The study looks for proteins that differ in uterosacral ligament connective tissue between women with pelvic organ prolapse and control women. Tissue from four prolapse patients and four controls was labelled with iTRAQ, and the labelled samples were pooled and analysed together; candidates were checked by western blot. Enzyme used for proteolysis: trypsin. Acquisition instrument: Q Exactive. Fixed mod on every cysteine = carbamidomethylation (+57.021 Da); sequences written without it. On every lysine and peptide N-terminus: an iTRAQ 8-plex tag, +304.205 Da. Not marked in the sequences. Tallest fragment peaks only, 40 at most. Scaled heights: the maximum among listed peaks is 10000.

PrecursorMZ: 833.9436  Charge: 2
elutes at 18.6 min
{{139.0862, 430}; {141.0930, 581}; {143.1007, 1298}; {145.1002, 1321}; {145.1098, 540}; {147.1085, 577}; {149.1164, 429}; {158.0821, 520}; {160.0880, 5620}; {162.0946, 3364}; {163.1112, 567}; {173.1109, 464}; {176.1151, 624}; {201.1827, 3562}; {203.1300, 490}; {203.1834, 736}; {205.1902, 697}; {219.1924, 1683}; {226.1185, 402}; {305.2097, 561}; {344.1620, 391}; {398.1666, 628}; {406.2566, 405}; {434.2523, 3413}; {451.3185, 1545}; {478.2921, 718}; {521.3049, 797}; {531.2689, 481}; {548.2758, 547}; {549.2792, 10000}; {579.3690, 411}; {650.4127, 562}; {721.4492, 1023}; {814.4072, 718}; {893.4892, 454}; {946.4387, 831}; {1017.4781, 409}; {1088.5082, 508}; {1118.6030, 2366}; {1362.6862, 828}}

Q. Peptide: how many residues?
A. Residues: 10.

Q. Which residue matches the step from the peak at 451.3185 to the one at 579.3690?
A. Observed 128.0505, residue mass 128.0586, matched to glutamine (Q).

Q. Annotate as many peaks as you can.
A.
451.3185  y1 +K
579.3690  y2 +Q
650.4127  y3 +A
721.4492  y4 +A
893.4892  y6 +GD
1118.6030  y8 +PQ
434.2523  b1 +E
549.2792  b2 +D
946.4387  b6
1017.4781  b7 +A
1088.5082  b8 +A
531.2689  b2-H2O
406.2566  a1
226.1185  int(PQ)
398.1666  int(DPQG)
305.2097  intact tag

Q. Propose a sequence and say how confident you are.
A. EDPQGDAAQK
P(correct): 99%

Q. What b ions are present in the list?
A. b1, b2, b6, b7 and b8.

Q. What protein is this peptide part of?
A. Alpha-1-antitrypsin (SERPINA1, P01009), residues 25 to 34.

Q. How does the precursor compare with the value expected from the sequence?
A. The m/z should be 833.9464 in theory, so the error is -3.4 ppm.